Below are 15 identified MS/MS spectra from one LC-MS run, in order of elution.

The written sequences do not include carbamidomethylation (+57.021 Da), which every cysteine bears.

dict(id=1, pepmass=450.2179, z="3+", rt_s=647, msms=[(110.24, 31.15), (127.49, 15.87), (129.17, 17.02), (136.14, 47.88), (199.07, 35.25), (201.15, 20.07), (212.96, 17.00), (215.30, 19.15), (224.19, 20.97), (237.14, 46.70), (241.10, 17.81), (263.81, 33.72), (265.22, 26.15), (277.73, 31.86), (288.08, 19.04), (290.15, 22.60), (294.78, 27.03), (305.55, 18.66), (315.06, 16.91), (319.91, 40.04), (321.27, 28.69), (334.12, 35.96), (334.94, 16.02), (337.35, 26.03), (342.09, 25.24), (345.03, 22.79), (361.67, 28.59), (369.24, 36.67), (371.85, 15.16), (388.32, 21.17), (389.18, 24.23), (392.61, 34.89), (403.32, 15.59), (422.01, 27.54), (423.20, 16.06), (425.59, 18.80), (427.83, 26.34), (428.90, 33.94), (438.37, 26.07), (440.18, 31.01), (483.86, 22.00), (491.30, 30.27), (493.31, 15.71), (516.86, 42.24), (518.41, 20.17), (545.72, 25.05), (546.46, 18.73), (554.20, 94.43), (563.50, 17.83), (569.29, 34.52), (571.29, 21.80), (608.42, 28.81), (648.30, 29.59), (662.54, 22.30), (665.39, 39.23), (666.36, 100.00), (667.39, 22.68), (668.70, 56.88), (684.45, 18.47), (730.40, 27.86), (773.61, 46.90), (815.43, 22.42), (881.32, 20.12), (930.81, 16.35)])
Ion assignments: 369.24 y3 +GHR | 440.18 y4 +A | 569.29 y5 +E | 666.36 y6 +P | 334.12 y6^2+ | 371.85 y10^3+ | 237.14 b2 +VH | 554.20 b5 +GPY | 277.73 b5^2+ | 342.09 b6^2+ +E | 136.14 immonium Y | 667.39 y6 M+1
Likeliest peptide: VHGPYEPEAGHR
Confidence: secure
Molecular formula: C59H85N19O18
Mass error: -0.1 ppm
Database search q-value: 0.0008

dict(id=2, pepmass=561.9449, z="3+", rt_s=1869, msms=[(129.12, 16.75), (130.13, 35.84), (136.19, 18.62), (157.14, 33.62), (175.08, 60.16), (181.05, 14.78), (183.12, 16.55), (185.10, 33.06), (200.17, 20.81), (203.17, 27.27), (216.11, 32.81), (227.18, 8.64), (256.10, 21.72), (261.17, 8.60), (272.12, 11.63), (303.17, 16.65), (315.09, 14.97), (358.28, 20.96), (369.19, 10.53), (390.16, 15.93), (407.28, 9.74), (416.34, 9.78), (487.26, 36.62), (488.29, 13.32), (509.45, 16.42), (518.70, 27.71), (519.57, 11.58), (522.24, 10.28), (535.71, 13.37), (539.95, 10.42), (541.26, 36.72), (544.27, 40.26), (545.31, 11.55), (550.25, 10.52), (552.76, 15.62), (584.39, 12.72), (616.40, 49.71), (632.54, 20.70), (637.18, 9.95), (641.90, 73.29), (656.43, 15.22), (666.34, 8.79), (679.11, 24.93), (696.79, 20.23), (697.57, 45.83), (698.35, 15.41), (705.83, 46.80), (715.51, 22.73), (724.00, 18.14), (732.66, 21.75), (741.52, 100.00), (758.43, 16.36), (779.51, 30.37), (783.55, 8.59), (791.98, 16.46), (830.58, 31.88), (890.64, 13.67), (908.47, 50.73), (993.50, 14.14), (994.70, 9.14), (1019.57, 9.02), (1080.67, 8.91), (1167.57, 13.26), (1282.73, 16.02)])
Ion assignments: 303.17 y2 +RK | 416.34 y3 +I | 487.26 y4 +A | 616.40 y5 +E | 715.51 y6 +V | 358.28 y6^2+ | 830.58 y7 +D | 993.50 y8 +Y | 1080.67 y9 +S | 541.26 y9^2+ | 1167.57 y10 +S | 584.39 y10^2+ | 390.16 y10^3+ | 1282.73 y11 +D | 641.90 y11^2+ | 705.83 y12^2+ +Q | 741.52 y13^2+ +A | 791.98 y14^2+ +T | 203.17 b2 +TT | 129.12 y1-H2O | 130.13 y1-NH3 | 185.10 b2-H2O | 256.10 b3-H2O | 175.08 a2 | 136.19 immonium Y | 488.29 y4 M+1
Likeliest peptide: TTAQDSSYDVEAIRK
Confidence: secure
Molecular formula: C70H114N20O28
Mass error: +1.0 ppm
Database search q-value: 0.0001

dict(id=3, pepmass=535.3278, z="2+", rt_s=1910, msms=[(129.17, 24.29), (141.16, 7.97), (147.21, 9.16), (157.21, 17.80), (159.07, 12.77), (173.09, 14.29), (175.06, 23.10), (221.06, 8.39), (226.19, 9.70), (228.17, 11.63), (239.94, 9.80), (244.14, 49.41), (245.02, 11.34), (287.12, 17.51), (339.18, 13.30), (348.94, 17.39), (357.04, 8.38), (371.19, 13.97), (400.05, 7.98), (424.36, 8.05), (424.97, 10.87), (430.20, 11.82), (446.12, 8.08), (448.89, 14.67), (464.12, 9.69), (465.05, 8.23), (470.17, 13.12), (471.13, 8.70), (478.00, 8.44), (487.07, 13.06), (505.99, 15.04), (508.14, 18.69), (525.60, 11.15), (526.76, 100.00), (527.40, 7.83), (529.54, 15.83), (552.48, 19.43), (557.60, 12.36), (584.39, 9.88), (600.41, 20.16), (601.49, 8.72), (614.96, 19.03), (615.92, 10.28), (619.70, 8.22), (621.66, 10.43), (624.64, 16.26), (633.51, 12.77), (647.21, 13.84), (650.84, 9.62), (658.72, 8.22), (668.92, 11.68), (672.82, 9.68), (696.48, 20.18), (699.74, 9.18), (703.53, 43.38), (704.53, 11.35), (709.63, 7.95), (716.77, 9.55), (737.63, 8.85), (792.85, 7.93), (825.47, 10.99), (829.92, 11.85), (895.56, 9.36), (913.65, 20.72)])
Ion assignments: 175.06 y1 +R | 244.14 y4^2+ +IQA | 600.41 y5 +L | 913.65 y8 +ALE | 228.17 b2 +RA | 470.17 b4 +LE | 696.48 b6 +LI | 895.56 b8 +QA | 825.47 y7-NH3 | 129.17 a1 | 526.76 precursor-H2O^2+ | 601.49 y5 M+1
Likeliest peptide: RALELIQAR
Confidence: secure
Molecular formula: C46H84N16O13
Mass error: +0.6 ppm
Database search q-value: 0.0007

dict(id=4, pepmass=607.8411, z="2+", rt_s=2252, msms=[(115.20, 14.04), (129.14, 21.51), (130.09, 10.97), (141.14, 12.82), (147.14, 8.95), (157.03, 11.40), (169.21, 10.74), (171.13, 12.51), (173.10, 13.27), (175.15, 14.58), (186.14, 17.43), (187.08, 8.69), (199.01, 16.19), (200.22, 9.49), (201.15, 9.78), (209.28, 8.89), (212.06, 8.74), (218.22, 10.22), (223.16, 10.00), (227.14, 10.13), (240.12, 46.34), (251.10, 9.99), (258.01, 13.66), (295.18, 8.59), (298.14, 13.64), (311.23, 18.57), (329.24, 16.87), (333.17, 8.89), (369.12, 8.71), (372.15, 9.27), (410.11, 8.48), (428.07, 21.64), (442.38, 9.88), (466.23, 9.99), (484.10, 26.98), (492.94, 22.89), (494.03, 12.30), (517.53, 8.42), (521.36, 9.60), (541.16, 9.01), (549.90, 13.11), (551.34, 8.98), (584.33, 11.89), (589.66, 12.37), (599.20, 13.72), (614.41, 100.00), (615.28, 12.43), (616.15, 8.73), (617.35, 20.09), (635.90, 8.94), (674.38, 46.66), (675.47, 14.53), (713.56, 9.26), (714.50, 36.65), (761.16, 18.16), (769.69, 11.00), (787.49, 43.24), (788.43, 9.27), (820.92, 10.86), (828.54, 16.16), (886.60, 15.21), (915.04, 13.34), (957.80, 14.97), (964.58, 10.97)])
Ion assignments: 147.14 y1 +K | 617.35 y6 | 674.38 y7 +G | 787.49 y8 +L | 886.60 y9 +V | 157.03 b2 +GV | 329.24 b4 +TA | 186.14 y2-H2O | 240.12 b3-H2O | 311.23 b4-H2O | 129.14 a2 or y1-H2O | 675.47 y7 M+1 | 788.43 y8 M+1
Likeliest peptide: GVTAVLGPTNTGK
Confidence: secure
Molecular formula: C52H91N15O18
Mass error: +0.8 ppm
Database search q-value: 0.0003

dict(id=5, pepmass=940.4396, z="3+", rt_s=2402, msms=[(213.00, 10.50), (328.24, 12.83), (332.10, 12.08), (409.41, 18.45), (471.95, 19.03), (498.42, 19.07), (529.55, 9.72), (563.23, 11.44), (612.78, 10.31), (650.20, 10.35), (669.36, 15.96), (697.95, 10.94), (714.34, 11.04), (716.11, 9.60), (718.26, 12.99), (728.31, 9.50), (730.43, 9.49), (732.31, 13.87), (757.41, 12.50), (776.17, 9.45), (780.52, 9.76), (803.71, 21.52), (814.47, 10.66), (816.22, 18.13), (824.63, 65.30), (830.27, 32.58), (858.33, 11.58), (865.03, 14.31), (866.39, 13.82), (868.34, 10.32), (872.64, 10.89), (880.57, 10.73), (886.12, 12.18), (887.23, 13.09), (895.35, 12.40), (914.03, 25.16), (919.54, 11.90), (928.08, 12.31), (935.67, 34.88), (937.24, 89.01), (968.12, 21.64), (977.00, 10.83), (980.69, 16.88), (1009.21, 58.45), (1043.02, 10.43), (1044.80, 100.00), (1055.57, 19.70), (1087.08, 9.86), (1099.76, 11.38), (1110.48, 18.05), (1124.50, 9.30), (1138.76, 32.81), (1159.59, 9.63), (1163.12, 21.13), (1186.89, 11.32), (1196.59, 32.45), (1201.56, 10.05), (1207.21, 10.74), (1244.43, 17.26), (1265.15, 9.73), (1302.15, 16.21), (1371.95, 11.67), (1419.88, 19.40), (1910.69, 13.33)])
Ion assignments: 563.23 y10^2+ | 776.17 y15^2+ | 824.63 y16^2+ +P | 937.24 y18^2+ +PQ | 980.69 y19^2+ +S | 1009.21 y20^2+ +G | 1110.48 y22^2+ +MA | 1138.76 y23^2+ +G | 830.27 y25^3+ +PD | 803.71 b8 | 1044.80 y21^2+ or b11
Likeliest peptide: SEDPDGMAGSPQPGPSQGEVQTPAAPRR
Confidence: probable
Molecular formula: C115H183N37O44S
Mass error: +1.0 ppm
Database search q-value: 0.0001

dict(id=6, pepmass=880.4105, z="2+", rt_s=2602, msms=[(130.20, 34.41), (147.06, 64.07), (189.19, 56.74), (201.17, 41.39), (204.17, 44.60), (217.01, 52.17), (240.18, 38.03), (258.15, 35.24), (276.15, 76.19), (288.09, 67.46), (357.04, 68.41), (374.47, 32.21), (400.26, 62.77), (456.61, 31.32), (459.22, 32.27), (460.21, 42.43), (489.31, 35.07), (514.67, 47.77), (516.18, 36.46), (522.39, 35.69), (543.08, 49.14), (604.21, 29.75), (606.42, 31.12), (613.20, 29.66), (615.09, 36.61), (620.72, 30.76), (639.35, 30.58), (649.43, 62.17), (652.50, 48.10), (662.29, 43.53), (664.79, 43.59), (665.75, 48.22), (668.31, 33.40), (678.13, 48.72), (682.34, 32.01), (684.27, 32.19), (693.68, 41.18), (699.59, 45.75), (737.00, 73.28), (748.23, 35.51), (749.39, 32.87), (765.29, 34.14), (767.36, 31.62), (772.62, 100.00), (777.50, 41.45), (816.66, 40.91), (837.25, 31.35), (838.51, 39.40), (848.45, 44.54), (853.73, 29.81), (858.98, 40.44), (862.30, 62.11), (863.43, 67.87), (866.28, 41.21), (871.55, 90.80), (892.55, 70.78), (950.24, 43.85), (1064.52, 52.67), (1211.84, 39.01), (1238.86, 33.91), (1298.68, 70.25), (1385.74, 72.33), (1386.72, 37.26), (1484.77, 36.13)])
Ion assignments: 147.06 y1 +K | 276.15 y2 +E | 522.39 y4 +FV | 777.50 y6 +RV | 892.55 y7 +D | 1064.52 y9 +GD | 1211.84 y10 +F | 606.42 y10^2+ | 1298.68 y11 +S | 1385.74 y12 +S | 737.00 y13^2+ +S | 772.62 y14^2+ +A | 217.01 b2 +SE | 288.09 b3 +A | 1484.77 b14 | 604.21 y5-NH3 | 189.19 a2 | 871.55 precursor-H2O^2+ | 1386.72 y12 M+1
Likeliest peptide: SEASSSFGDDRVFVEK
Confidence: secure
Molecular formula: C75H114N20O29
Mass error: +0.2 ppm
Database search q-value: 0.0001

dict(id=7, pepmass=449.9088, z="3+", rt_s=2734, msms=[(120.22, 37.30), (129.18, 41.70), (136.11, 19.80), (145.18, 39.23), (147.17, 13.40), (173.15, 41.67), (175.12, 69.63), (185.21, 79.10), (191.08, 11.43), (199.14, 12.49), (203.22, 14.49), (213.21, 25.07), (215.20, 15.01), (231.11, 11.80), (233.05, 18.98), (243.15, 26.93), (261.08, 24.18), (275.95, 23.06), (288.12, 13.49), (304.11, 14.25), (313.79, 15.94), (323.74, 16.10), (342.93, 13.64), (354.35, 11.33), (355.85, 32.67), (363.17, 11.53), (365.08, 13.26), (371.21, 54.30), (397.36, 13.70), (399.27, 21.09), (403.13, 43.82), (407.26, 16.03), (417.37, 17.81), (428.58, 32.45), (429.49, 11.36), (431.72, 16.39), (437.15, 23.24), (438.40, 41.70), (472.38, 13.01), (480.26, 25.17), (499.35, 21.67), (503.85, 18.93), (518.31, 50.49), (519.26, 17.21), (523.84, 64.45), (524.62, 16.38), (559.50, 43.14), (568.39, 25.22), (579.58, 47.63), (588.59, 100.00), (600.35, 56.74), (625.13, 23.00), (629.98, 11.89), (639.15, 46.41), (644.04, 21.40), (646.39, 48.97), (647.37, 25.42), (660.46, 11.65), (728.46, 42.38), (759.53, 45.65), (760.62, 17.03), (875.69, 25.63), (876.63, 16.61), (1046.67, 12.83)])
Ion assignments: 175.12 y1 +R | 403.13 y3 +LD | 518.31 y4 +D | 646.39 y5 +K | 323.74 y5^2+ | 759.53 y6 +L | 437.15 y7^2+ +L | 480.26 y8^2+ +S | 1046.67 y9 +S | 523.84 y9^2+ | 588.59 y10^2+ +E | 639.15 y11^2+ +T | 173.15 b2 +AT | 629.98 y11-H2O^2+ | 342.93 b7-H2O^2+ | 145.18 a2 | 371.21 b4-H2O or y6-H2O^2+ | 519.26 y4 M+1 | 647.37 y5 M+1 | 760.62 y6 M+1
Likeliest peptide: ATESSLLKDLDR
Confidence: secure
Molecular formula: C56H98N16O22
Mass error: +0.3 ppm
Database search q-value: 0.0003

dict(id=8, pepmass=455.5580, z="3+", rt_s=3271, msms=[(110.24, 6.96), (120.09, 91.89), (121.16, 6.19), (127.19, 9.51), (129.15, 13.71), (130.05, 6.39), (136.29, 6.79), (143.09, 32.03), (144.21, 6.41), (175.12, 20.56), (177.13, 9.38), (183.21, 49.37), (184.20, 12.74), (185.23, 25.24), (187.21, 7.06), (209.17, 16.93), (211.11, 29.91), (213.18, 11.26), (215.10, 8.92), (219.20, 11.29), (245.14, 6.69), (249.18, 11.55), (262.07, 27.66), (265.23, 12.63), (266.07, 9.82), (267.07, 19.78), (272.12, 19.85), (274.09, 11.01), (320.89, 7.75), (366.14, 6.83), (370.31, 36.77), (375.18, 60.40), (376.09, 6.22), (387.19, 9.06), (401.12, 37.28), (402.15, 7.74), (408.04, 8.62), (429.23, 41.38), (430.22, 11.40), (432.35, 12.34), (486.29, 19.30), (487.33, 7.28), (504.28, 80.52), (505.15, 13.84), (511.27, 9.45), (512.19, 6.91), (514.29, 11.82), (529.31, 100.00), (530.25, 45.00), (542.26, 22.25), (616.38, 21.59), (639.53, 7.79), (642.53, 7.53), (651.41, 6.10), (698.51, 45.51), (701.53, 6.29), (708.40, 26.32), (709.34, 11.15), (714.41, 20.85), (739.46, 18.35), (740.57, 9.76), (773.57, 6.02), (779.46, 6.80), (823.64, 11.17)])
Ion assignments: 175.12 y1 +R | 262.07 y2 +S | 375.18 y3 +L | 504.28 y4 +E | 651.41 y5 +F | 708.40 y6 +G | 209.17 b2 +HA | 429.23 b4 +GY | 215.10 b4^2+ | 542.26 b5 +L | 714.41 b7 +DG | 245.14 y2-NH3 | 486.29 y4-H2O | 514.29 a5 | 120.09 immonium F | 376.09 y3 M+1 | 430.22 b4 M+1 | 487.33 y4-H2O M+1 | 505.15 y4 M+1 | 709.34 y6 M+1
Likeliest peptide: HAGYLDGFELSR
Confidence: secure
Molecular formula: C61H89N17O19
Mass error: +0.1 ppm
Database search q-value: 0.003

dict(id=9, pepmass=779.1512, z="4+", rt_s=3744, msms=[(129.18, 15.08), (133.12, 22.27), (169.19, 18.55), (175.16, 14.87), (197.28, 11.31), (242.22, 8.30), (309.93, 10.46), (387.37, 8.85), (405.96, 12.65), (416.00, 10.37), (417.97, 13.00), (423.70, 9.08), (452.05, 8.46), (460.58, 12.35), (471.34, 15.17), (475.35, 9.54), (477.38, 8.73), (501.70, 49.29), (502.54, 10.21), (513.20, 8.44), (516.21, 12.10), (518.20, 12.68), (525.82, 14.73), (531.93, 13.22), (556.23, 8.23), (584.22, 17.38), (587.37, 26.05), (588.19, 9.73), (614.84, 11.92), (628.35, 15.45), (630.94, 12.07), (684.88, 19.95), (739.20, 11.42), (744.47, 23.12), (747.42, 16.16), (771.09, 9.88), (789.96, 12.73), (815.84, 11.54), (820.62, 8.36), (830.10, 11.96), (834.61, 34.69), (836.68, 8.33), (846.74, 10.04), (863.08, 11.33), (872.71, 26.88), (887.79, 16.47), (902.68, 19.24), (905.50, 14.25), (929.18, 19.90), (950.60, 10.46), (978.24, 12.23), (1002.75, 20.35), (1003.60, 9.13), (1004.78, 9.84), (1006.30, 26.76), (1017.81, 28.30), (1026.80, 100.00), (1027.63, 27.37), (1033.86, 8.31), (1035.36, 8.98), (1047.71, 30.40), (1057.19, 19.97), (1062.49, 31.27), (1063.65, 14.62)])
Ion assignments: 175.16 y1 +R | 387.37 y3 +LV | 516.21 y4 +E | 587.37 y5 +A | 747.42 y6 +C | 834.61 y7 +S | 417.97 y7^2+ | 905.50 y8 +A | 501.70 y9^2+ +P | 978.24 y18^2+ | 1026.80 y19^2+ +P | 242.22 b2 +KL | 471.34 b5 +SAA | 744.47 b7 +LC | 1062.49 b10 +TGC | 531.93 b10^2+ | 1006.30 b19^2+ | 1047.71 b20-H2O^2+ | 588.19 y5 M+1 | 1063.65 b10 M+1
Likeliest peptide: KLSAALCTGCPVILKGPEDTPASCAELVR
Confidence: secure
Molecular formula: C132H225N37O43S3
Mass error: +1.2 ppm
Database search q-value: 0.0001

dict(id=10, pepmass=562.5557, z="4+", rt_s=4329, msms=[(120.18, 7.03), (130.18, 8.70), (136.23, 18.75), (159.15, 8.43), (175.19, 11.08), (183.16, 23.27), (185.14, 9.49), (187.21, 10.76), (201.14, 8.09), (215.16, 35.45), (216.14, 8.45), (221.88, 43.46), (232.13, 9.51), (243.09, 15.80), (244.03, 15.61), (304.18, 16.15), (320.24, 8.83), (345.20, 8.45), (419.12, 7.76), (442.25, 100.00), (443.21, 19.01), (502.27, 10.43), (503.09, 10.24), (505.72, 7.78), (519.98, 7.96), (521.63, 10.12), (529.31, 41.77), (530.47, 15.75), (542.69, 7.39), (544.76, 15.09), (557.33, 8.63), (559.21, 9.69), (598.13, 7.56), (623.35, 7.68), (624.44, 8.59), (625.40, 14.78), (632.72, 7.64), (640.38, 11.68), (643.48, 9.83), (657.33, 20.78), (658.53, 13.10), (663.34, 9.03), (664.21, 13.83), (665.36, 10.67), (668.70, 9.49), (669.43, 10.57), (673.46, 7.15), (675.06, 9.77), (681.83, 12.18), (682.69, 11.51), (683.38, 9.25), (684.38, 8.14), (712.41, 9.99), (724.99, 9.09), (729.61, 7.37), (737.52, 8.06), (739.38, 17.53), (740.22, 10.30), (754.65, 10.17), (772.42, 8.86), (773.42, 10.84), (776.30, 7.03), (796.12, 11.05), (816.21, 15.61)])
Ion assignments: 175.19 y1 +R | 232.13 y2 +G | 345.20 y3 +I | 442.25 y4 +P | 221.88 y4^2+ | 529.31 y5 +S | 657.33 y6 +Q | 772.42 y7 +D | 557.33 y10^2+ +IDI | 243.09 b2 +IE | 624.44 b11^2+ | 681.83 b12^2+ +D | 796.12 b14^2+ +ID | 729.61 b13-H2O^2+ | 215.16 a2 | 443.21 y4 M+1 | 530.47 y5 M+1
Likeliest peptide: IEGLEHLDKVIDIDQSPIGR
Confidence: secure
Molecular formula: C98H163N27O33
Mass error: +1.3 ppm
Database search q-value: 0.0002

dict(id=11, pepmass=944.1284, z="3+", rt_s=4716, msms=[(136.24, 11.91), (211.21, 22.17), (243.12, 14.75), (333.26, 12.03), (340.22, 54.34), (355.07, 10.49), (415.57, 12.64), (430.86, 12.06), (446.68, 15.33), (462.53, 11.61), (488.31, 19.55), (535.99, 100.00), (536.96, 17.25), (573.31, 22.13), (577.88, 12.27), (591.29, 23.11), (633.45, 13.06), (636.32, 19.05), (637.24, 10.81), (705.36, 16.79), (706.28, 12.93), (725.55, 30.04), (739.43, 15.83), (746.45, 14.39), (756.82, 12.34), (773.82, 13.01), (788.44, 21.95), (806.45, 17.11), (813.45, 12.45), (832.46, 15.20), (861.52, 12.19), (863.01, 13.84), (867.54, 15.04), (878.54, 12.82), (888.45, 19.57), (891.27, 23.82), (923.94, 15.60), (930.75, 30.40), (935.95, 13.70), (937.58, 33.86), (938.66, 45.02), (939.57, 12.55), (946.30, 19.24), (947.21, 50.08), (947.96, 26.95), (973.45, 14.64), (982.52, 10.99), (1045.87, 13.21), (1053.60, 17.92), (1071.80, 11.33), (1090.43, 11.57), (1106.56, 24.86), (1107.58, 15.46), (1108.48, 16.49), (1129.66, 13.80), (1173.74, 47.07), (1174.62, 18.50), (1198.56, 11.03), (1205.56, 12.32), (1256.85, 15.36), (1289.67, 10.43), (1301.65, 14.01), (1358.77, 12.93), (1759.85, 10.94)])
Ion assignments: 333.26 y3 +GTR | 591.29 y5 +EE | 705.36 y6 +N | 806.45 y7 +T | 1106.56 y9 +NW | 1205.56 y10 +V | 788.44 b7 | 756.82 b14^2+ | 813.45 b15^2+ +I | 863.01 b16^2+ +V | 573.31 y5-H2O | 1301.65 y11-NH3 | 1173.74 b11 or y21-H2O^2+ | 136.24 immonium Y | 1107.58 y9 M+1
Likeliest peptide: TLHDTGYVTNAPLEIVNWTNEEGTR
Confidence: probable
Molecular formula: C123H188N34O43
Mass error: +2.3 ppm
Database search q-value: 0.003

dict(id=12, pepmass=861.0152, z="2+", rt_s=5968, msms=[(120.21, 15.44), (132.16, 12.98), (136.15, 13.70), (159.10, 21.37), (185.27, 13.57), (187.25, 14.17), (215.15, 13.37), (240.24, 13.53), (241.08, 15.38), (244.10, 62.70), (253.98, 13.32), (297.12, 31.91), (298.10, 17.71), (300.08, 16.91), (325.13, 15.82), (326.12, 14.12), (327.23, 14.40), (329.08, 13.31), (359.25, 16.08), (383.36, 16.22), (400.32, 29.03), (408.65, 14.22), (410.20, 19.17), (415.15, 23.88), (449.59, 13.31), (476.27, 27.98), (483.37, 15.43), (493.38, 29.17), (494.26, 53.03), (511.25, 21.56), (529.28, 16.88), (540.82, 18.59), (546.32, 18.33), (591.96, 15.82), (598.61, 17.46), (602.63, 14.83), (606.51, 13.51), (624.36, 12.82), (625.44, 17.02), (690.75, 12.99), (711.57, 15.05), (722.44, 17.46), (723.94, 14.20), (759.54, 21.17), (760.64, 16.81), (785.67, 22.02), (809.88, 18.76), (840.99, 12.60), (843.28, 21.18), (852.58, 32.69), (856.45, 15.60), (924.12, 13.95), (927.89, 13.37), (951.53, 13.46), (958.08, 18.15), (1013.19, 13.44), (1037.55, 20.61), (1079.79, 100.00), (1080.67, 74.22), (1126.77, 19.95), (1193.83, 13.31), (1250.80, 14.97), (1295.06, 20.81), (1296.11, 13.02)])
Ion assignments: 598.61 y6 | 711.57 y7 +L | 1079.79 y11 | 187.25 b2 +SV | 529.28 b6 | 297.12 b4-H2O | 410.20 b5-H2O | 511.25 b6-H2O | 624.36 b7-H2O | 159.10 a2 | 400.32 a5 | 244.10 b3 or y2 | 1080.67 y11 M+1
Likeliest peptide: SVGALTLPEAALLAGLPK
Confidence: probable
Molecular formula: C79H137N19O23
Mass error: +1.4 ppm
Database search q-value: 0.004

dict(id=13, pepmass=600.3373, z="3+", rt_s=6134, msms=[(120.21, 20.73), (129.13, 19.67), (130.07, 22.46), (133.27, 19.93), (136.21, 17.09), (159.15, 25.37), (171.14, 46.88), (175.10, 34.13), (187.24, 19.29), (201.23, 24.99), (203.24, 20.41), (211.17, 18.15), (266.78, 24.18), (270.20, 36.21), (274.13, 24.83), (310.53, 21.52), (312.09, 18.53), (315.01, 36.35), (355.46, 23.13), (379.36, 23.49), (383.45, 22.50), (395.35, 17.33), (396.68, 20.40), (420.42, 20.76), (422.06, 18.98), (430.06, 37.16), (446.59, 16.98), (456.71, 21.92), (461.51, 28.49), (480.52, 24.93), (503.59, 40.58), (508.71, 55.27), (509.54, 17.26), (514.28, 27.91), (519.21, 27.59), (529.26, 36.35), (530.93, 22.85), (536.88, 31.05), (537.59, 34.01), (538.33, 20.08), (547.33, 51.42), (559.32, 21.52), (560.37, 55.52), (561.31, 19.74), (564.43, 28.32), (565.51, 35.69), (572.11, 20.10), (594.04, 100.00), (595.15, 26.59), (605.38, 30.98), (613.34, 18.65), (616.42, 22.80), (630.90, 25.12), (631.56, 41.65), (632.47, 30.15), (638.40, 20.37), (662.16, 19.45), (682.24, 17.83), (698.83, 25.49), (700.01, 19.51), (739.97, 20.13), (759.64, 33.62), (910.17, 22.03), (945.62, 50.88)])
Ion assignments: 175.10 y1 +R | 503.59 y5 | 560.37 y6 +G | 631.56 y7 +A | 759.64 y8 +Q | 945.62 y9 +W | 171.14 b2 +GI | 270.20 b3 +V | 383.45 b4 +L | 613.34 y7-H2O | 159.15 immonium W | 561.31 y6 M+1
Likeliest peptide: GIVLVSWVWQAGGIASR
Confidence: secure
Molecular formula: C84H131N23O21
Mass error: +0.6 ppm
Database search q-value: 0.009

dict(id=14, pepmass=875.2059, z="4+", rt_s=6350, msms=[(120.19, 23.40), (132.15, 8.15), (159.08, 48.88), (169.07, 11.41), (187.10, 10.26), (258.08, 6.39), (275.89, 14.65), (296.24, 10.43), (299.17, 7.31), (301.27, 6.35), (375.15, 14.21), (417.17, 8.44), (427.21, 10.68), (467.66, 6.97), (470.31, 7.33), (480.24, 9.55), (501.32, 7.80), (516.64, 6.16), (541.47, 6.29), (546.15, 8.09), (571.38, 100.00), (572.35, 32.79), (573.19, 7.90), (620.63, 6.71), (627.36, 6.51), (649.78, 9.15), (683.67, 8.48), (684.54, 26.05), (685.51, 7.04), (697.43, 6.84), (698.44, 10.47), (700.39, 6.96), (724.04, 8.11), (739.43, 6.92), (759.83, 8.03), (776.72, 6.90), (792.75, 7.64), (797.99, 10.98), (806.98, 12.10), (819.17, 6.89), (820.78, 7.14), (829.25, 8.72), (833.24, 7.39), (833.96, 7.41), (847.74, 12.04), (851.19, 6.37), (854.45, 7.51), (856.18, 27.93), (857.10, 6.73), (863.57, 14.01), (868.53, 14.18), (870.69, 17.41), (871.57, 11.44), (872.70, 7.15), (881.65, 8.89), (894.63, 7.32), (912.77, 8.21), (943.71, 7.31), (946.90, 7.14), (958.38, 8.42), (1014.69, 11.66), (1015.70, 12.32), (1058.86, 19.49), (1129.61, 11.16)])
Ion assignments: 375.15 y3 +VEK | 571.38 y5 +PV | 684.54 y6 +I | 1014.69 y9 +GSW | 1129.61 y10 +D | 759.83 y13^2+ +NFQ | 894.63 y16^2+ +IVG | 187.10 b2 +VS | 856.18 b16^2+ | 912.77 b17^2+ +I | 258.08 y2-H2O | 169.07 b2-H2O | 627.36 b6-H2O | 854.45 b8-H2O | 120.19 immonium F | 159.08 immonium W | 572.35 y5 M+1 | 685.51 y6 M+1
Likeliest peptide: VSESIEINAPADKVWAIVGNFQDGSWIPVVEK
Confidence: probable
Molecular formula: C160H245N39O49
Mass error: +1.9 ppm
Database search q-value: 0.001

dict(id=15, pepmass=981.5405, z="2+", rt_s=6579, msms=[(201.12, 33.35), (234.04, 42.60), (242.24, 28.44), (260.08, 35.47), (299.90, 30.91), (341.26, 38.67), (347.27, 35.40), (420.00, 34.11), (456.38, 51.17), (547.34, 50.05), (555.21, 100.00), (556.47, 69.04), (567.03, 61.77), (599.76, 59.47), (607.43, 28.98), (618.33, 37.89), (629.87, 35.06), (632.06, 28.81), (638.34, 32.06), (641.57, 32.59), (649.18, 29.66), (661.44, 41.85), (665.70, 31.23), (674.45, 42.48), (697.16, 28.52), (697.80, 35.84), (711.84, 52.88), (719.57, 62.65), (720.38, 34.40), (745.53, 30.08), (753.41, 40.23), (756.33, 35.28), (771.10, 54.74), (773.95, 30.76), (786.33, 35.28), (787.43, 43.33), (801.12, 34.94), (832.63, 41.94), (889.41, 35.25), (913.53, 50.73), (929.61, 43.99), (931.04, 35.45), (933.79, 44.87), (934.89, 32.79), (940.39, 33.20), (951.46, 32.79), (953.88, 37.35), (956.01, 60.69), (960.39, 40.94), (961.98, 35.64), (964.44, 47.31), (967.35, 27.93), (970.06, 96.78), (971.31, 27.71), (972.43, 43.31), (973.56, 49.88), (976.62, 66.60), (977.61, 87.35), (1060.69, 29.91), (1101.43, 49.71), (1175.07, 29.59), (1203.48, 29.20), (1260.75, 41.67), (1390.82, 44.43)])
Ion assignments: 234.04 y2 +SK | 347.27 y3 +L | 547.34 y5 +SI | 618.33 y6 +A | 719.57 y7 +T | 832.63 y8 +I | 1060.69 y10 +DL | 1260.75 y12 +SL | 972.43 precursor-H2O^2+ | 720.38 y7 M+1
Likeliest peptide: DVTGTVESLDLITASILSK
Confidence: probable
Molecular formula: C85H148N20O32
Mass error: +4.9 ppm
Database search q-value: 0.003

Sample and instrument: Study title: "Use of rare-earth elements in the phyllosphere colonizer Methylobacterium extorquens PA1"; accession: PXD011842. Sample species: Methylorubrum extorquens PA1. The sample: strain: PA1; material: bacterial cells. The proteins had been digested by trypsin. Spectra were acquired by HCD fragmentation; the instrument was Orbitrap Fusion. Fragment tolerance: 0.5 m/z.